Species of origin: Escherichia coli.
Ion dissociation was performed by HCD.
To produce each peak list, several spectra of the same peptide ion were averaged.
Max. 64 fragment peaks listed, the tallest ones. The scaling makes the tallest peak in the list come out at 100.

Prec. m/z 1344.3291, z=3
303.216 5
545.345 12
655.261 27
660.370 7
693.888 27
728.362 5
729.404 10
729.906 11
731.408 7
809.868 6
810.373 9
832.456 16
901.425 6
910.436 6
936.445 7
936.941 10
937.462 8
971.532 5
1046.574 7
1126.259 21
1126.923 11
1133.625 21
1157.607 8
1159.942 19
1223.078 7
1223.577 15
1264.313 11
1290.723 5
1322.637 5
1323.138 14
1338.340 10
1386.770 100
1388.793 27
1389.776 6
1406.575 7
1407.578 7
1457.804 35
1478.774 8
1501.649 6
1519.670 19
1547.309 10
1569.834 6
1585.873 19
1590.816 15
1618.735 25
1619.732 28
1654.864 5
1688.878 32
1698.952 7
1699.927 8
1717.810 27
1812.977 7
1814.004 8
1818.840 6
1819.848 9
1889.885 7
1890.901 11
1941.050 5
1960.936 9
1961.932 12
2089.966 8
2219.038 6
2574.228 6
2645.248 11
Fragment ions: 303.22: y2, 545.35: y4, 660.37: y5, 731.41: y6, 832.46: y7, 1046.57: y9, 1133.63: y10, 1386.77: y13, 693.89: y13++, 1457.80: y14, 729.40: y14++, 1585.87: y15, 1698.95: y16, 1814.00: y17, 971.53: y18++, 1157.61: y22++, 1478.77: y28++, 1547.31: y29++, 1590.82: y30++, 1688.88: y32++, 1264.31: y36+++, 655.26: b6, 1406.58: b13, 1519.67: b14, 1618.74: b15, 809.87: b15++, 1717.81: b16, 1818.84: b17, 1889.89: b18, 1960.94: b19, 2089.97: b20, 1223.58: b23++, 2574.23: b24, 2645.25: b25, 1323.14: b25++, 1501.65: b14-H2O, 901.43: b17-NH3++, 936.45: b18-H2O++, 936.94: b18-NH3++, 1338.34: precursor-H2O+++, 729.91: y14++ M+1, 810.37: b15++ M+1, 1407.58: b13 M+1, 1619.73: b15 M+1, 1819.85: b17 M+1, 1890.90: b18 M+1, 1961.93: b19 M+1
What it could be: {"Q[-17.0265]EPTDTPVSHDDTIVVTAAEQN[+0.9840]LQAPGVSTITADEIRK": 0.99}
Modifications: cyclisation to pyroglutamate on Q1 and deamidation on N22
Chemical formula: C171H276N46O66
Matched intensity: 81%
Bond coverage: 25 of 37
Source protein: Ferrienterobactin receptor (fepA, P05825)
Stretches of unproven order: Q1-E2, P3-T6, P7-V8, D11-T13, P26-V28, T30-I31, E35-I36, R37-K38